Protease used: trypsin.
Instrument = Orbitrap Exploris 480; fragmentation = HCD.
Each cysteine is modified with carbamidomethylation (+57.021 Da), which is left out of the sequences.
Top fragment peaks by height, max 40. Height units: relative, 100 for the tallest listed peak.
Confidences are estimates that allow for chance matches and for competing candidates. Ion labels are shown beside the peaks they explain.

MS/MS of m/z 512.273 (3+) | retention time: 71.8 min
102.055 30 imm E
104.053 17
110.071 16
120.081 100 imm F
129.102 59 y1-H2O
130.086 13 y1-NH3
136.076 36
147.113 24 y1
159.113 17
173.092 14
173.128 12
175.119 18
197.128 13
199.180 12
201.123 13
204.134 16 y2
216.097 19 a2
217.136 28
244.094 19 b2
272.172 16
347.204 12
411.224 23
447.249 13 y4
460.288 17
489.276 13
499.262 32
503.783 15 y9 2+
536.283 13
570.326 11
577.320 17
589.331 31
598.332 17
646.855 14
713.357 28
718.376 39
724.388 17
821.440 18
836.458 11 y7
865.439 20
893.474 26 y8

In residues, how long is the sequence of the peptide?
It has 14 residues.

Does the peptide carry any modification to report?
No modifications to list.

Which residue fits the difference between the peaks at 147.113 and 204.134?
The spacing of 57.021 matches glycine (G), whose residue mass is 57.021.

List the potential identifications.
NELTALGFEIKDGK
ID confidence: 0.99

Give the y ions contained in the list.
y1, y2, y4, y7, y8 and y9.

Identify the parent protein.
Cysteine--tRNA ligase (cysS, A0A6N2X1I6, Bacteroides intestinalis), residues 469 to 482.